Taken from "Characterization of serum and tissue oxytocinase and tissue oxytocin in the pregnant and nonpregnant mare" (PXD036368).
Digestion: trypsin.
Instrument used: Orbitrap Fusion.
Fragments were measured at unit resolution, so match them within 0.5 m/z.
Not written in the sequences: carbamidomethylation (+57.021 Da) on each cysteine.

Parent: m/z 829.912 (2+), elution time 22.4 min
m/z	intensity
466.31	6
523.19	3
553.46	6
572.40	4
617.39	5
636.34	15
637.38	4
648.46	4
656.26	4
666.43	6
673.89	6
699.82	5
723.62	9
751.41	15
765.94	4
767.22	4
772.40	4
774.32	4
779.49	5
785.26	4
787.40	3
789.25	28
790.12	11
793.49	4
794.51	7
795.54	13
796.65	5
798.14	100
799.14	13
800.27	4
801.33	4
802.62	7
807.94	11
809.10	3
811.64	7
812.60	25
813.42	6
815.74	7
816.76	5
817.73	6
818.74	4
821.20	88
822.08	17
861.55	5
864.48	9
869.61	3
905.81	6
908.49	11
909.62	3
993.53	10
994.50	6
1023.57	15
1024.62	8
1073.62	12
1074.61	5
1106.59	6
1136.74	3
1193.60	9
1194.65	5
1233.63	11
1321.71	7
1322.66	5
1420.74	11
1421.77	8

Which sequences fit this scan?
HTVQSLEIDLNSM[+15.9949]R
Probability correct: 0.99

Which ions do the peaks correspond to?
y4 523.19, y5 636.34, y6 751.41, y7 864.48, y8 993.53, y9 1106.59, y10 1193.60, y11 1321.71, y12 1420.74, b4 466.31, b5 553.46, b6 666.43, b7 795.54, b8 908.49, b9 1023.57, b10 1136.74, b6-18 648.46, b11-17 1233.63, precursor-18(2+) 821.20, y5 13C 637.38, b7 13C 796.65, b8 13C 909.62, y8 13C 994.50, b9 13C 1024.62, y10 13C 1194.65, y11 13C 1322.66, y12 13C 1421.77

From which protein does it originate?
Keratin 18 (KRT18, A0A9L0QY80), residues 309 to 322 (other genes whose proteins hold it: 1).